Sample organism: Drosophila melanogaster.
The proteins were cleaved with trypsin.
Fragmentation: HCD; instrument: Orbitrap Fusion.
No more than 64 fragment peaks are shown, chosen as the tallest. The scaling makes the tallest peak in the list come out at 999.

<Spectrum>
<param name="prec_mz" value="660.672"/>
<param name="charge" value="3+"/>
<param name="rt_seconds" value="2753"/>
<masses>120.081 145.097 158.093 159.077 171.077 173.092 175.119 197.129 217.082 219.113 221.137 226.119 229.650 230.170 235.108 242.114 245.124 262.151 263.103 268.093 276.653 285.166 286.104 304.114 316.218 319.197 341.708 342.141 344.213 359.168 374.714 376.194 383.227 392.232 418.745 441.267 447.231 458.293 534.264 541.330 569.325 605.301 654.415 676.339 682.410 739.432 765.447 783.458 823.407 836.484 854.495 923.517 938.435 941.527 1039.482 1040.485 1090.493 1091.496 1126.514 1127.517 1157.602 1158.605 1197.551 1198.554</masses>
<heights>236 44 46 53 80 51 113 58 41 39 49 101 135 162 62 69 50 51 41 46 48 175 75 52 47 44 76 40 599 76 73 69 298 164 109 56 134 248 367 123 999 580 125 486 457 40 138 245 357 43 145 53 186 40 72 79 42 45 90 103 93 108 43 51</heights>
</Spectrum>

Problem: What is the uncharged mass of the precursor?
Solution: 1978.994 Da; that is (m/z − 1.00728) times 3.

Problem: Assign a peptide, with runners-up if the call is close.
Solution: [+229.1629]-NPQITASTDFAASANSR
Estimated confidence: secure
Not ruled out: -

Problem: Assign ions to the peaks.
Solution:
175.12 y1+
262.15 y2+
376.19 y3+
447.23 y4+
534.26 y5+
605.30 y6+
676.34 y7+
823.41 y8+
938.44 y9+
1039.48 y10+
1126.51 y11+
1197.55 y12+
344.21 b1+
441.27 b2+
569.33 b3+
682.41 b4+
783.46 b5+
854.50 b6+
941.53 b7+
1157.60 b9+
158.09 y1-NH3+
245.12 y2-NH3+
359.17 y3-NH3+
765.45 b5-H2O+
836.48 b6-H2O+
923.52 b7-H2O+
316.22 a1+
541.33 a3+
654.42 a4+
145.10 TA-CO internal
159.08 AS internal
173.09 TA internal
217.08 TD internal
219.11 FA internal
226.12 PQ internal
235.11 DF-CO internal
263.10 DF internal
286.10 STD-H2O internal
304.11 STD internal
120.08 immonium F
230.17 cleaved tag
1040.49 y10+ M+1
1127.52 y11+ M+1
1158.61 b9+ M+1
1198.55 y12+ M+1

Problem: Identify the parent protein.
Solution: L-lactate dehydrogenase (Ldh, Q95028), residues 74 to 90.